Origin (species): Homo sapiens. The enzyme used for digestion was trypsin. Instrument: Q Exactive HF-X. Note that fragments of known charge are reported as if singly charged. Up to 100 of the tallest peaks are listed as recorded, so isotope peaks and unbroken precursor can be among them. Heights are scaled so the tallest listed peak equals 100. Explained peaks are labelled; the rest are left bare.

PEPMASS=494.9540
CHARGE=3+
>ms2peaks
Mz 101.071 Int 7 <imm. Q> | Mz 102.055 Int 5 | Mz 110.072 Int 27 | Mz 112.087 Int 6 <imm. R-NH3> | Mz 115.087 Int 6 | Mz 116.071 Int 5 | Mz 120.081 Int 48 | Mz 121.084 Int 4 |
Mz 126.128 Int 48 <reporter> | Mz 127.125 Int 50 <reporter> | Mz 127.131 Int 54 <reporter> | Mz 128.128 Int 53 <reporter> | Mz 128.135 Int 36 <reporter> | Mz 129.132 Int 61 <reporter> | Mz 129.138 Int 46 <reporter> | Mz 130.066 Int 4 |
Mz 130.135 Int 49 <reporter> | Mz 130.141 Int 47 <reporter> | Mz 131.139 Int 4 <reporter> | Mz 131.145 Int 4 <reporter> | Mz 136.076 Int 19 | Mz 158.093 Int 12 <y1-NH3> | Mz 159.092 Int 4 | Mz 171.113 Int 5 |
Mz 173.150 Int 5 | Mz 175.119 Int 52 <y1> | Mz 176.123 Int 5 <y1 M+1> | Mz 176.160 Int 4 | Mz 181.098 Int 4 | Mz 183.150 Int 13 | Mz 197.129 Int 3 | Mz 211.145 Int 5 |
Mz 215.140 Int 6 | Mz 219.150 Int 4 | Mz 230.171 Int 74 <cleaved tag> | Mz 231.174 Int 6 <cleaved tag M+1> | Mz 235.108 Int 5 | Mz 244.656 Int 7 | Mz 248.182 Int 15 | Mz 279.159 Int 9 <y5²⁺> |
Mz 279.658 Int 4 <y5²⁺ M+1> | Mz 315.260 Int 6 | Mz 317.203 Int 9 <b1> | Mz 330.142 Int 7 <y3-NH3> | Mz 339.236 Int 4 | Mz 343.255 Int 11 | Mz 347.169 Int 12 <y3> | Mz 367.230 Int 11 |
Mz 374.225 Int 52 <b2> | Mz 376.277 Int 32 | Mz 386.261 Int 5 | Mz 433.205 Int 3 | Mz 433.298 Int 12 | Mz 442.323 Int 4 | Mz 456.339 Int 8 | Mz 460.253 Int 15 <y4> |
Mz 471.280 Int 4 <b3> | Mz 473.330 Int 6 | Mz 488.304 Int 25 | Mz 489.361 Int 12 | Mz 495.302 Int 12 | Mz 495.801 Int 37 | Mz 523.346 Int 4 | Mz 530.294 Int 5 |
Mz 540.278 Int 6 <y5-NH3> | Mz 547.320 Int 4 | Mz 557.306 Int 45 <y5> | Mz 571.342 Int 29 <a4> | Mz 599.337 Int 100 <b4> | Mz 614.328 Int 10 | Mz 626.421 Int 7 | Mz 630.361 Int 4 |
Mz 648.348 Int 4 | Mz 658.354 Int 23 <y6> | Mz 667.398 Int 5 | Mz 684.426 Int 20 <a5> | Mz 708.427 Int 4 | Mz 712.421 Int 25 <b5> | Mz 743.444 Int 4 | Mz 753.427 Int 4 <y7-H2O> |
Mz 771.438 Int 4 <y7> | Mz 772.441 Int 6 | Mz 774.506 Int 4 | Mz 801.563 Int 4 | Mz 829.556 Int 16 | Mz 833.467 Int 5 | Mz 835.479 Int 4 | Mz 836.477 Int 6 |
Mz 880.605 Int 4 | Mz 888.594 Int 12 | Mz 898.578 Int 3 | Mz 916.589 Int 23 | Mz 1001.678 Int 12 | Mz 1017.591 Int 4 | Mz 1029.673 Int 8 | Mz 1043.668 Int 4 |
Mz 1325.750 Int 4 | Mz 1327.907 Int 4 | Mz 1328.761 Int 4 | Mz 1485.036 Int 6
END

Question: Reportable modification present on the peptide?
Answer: Yes. Present: a TMT 6/10/11-plex tag on the N-terminus.

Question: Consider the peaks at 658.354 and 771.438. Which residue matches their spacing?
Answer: The peaks are 113.084 apart, matching leucine or isoleucine (L/I) with residue mass 113.084.

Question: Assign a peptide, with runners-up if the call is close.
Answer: [TMT6plex]-SGPQILTPLGDR 99%

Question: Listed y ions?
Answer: y1, y3, y4, y5, y6 and y7.

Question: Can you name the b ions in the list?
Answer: b1, b2, b3, b4 and b5.

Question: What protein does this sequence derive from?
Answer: NHS-like protein 3 (NHSL3, Q9P206), residues 587 to 598.